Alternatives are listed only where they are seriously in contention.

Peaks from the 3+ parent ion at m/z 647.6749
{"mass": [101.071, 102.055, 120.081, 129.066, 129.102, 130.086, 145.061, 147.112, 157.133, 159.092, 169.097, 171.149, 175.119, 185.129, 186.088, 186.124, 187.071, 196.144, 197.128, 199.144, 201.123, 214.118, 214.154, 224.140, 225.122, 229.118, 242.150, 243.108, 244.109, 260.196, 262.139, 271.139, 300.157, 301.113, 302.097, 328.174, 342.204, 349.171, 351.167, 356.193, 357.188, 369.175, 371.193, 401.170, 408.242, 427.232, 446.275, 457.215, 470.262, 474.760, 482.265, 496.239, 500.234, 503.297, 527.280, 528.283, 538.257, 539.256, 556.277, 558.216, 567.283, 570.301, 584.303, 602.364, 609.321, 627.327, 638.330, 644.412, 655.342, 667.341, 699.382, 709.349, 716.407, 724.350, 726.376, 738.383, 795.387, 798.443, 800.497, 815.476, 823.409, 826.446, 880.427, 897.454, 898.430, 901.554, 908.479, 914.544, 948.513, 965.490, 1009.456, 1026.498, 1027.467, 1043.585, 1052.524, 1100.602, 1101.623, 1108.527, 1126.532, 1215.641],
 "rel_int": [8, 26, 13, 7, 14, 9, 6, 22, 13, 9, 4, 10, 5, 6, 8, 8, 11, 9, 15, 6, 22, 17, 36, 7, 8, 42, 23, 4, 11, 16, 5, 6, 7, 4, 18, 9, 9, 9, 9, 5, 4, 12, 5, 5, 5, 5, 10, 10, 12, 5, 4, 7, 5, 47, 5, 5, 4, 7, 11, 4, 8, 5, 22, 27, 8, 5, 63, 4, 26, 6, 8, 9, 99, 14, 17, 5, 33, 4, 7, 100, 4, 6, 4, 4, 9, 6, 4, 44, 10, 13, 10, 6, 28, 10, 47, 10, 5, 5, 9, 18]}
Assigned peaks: y1 +K = 147.11; y2 +I = 260.20; y3 +W = 446.28; y4 +G = 503.30; y5 +V = 602.36; y6 +N = 716.41; y7 +V = 815.48; y7++ = 408.24; y8 +V = 914.54; y9 +E = 1043.59; y10 +G = 1100.60; y11 +N(+0.98) = 1215.64; b2 +VE = 229.12; b3 +L = 342.20; b4 +Q = 470.26; b5 +N = 584.30; b6 +A = 655.34; b7 +A = 726.38; b9 +N(+0.98)G = 898.43; b10 +E = 1027.47; b11 +V = 1126.53; y1-H2O = 129.10; y1-NH3 = 130.09; y6-NH3 = 699.38; y7-NH3 = 798.44; b7-NH3 = 709.35; b10-H2O = 1009.46; b11-H2O = 1108.53; a2 = 201.12; VV-CO internal = 171.15; NA internal = 186.09; VN-CO internal = 186.12; AN(+0.98) internal = 187.07; VV internal = 199.14; VN internal = 214.12; LQ-CO internal = 214.15; LQ internal = 242.15; QN internal = 243.11; GW internal = 244.11; NVG internal = 271.14; N(+0.98)GE internal = 302.10; LQN internal = 356.19; ELQ internal = 371.19; LQNA internal = 427.23; immonium Q = 101.07; immonium E = 102.06; immonium W = 159.09
Proposed sequence: VELQNAAN(+0.98)GEVVNVGWIK
Posterior probability: 98%
PTMs: deamidation on N8
Calculated mass: 1940.0003 Da
Error: +1.3 ppm
Observed mass: 1940.003 Da

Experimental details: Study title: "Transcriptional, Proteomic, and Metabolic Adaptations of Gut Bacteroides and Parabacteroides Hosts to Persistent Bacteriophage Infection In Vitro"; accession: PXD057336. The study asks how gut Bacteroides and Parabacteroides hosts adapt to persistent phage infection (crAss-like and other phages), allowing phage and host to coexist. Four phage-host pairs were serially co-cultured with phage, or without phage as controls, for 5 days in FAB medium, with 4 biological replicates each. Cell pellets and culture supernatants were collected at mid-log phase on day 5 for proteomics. The digestion used trypsin. MS instrument: Orbitrap Exploris 480 | fragmentation: HCD.